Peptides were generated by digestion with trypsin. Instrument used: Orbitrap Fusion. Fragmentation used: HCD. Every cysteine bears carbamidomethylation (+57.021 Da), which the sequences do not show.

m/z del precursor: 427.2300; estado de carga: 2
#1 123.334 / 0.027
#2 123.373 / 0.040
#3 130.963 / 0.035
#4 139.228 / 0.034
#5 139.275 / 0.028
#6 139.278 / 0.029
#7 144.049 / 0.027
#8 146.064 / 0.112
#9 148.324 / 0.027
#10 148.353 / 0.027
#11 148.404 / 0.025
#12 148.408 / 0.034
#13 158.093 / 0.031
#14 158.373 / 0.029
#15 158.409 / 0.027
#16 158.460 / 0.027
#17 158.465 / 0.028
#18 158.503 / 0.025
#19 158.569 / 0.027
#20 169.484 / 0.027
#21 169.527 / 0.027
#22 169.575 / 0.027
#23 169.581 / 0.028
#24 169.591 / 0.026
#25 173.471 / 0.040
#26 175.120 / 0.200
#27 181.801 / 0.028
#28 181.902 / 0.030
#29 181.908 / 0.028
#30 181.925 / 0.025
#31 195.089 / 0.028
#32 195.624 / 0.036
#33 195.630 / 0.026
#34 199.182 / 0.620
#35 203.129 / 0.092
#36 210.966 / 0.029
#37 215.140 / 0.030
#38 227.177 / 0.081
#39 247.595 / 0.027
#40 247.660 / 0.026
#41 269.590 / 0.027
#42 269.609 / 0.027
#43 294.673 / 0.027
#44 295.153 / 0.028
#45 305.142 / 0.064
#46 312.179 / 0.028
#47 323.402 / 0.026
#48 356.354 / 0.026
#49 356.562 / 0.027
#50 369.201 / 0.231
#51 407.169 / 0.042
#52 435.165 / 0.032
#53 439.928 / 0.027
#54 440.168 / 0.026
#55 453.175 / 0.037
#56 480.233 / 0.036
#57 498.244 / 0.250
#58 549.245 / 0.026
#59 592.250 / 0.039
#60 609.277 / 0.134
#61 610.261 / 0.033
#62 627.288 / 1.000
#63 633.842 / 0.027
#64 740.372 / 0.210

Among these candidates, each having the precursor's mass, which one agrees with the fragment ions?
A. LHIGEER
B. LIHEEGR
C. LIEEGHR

C = LIEEGHR.

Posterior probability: 99%
Identified fragments:
mz,ion
175.120,y1
312.179,y2
369.201,y3
498.244,y4
627.288,y5
740.372,y6
227.177,b2
158.093,y1-NH3
295.153,y2-NH3
480.233,y4-H2O
609.277,y5-H2O
610.261,y5-NH3
305.142,y5-H2O²⁺
199.182,a2
195.089,internal GH
453.175,internal EEGH